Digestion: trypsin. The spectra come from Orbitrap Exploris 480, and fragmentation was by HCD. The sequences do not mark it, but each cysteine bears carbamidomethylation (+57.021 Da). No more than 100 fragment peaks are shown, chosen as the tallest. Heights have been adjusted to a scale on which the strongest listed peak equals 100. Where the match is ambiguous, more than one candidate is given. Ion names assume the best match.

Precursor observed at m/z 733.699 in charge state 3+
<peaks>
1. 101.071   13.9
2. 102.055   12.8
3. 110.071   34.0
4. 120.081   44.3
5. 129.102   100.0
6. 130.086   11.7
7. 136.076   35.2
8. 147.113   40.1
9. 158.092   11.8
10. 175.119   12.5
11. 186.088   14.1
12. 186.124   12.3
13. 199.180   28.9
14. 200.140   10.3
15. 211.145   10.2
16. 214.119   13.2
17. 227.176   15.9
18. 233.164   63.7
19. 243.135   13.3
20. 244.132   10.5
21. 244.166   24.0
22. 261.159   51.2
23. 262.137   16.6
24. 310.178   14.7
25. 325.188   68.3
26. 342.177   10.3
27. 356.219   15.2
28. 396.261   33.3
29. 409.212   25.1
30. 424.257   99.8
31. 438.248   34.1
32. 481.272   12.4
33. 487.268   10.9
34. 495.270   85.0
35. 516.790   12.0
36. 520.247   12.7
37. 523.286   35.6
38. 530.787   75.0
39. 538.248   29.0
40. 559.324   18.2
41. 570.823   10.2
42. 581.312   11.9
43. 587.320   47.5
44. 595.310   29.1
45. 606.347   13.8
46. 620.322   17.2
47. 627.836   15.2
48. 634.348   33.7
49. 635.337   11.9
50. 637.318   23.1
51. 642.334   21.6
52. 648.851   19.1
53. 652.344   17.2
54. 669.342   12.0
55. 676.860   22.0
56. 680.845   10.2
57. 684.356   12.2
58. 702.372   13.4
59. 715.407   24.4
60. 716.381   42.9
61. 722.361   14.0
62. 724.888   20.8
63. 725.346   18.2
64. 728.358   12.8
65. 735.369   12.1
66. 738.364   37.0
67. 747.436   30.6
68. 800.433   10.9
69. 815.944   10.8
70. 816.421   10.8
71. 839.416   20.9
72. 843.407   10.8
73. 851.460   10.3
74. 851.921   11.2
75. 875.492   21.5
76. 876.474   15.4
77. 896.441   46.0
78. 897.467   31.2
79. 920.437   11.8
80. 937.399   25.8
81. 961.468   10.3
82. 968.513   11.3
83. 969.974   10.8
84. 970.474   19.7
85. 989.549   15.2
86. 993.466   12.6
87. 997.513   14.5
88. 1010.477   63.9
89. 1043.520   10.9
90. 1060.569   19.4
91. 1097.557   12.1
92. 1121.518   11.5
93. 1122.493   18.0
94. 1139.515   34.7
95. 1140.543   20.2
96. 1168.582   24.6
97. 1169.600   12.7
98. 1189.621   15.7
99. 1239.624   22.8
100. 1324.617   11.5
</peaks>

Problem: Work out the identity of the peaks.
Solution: 147.11 is y1 +K, 262.14 is y2 +D, 409.21 is y3 +F, 538.25 is y4 +E, 637.32 is y5 +V, 738.36 is y6 +T, 839.42 is y7 +T, 896.44 is y8 +G, 1010.48 is y9 +N, 1139.52 is y10 +E, 1324.62 is y12 +NA, 851.92 is y15++ +HIQ, 920.44 is y16++ +H, 969.97 is y17++ +V, 1043.52 is y18++ +F, 261.16 is b2 +LF, 634.35 is b5 +VHH, 747.44 is b6 +I, 875.49 is b7 +Q, 438.25 is b7++, 989.55 is b8 +N, 495.27 is b8++, 1060.57 is b9 +A, 530.79 is b9++, 1189.62 is b10 +E, 595.31 is b10++, 652.34 is b11++ +N, 680.85 is b12++ +G, 129.10 is y1-H2O, 130.09 is y1-NH3, 244.13 is y2-H2O, 520.25 is y4-H2O, 993.47 is y9-NH3, 1121.52 is y10-H2O, 1122.49 is y10-NH3, 843.41 is y15-NH3++, 961.47 is y17-NH3++, 722.36 is b13-H2O++, 233.16 is a2, 158.09 is int(NA-CO), 186.09 is int(NA), 101.07 is immonium Q, 102.06 is immonium E, 110.07 is immonium H, 120.08 is immonium F, 970.47 is y17++ iso1

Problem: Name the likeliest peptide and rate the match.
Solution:
  LFVHHIQNAENGTTVEFDK	firm